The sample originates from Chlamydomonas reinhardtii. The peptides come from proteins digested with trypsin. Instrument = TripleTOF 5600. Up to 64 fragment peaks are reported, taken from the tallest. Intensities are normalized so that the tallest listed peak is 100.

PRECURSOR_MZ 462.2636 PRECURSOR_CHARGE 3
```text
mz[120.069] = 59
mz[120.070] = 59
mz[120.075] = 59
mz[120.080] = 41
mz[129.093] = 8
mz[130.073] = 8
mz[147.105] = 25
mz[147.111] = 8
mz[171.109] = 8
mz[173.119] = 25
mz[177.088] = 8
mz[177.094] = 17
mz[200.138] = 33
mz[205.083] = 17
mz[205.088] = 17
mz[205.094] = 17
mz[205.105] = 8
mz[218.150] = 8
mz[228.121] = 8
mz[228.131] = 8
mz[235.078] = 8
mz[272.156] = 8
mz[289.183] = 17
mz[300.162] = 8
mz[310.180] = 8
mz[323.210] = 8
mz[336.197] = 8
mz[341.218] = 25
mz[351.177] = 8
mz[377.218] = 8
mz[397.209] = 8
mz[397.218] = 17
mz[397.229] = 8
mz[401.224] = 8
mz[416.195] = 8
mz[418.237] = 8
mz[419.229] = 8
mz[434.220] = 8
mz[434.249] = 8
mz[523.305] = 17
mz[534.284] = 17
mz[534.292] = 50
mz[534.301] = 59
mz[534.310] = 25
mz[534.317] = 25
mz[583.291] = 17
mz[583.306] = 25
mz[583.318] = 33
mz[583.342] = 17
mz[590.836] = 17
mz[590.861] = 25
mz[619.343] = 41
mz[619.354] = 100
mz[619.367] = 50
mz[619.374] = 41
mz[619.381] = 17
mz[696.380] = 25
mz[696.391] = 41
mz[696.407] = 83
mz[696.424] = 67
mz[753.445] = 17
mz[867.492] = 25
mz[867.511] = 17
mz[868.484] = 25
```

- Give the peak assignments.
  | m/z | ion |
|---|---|
| 147.11 | y1 |
| 218.15 | y2 |
| 289.18 | y3 |
| 418.24 | y4 |
| 377.22 | y7(2+) |
| 534.29 | y10(2+) |
| 590.84 | y11(2+) |
| 619.34 | y12(2+) |
| 205.09 | b2 |
| 419.23 | b4 |
| 868.48 | b8 |
| 200.14 | y2-18 |
| 272.16 | y3-17 |
| 401.22 | b4-18 |
| 120.08 | imm. F |

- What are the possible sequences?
  FGITVNHVVEAAK
Reliability: confident, 99%

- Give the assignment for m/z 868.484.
  Identity of m/z 868.484: b8 - the first 8 residues (FGITVNHV), charge 1+.

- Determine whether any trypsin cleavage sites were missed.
  It has none.

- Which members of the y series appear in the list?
  y1, y2, y3, y4, y7, y10, y11 and y12.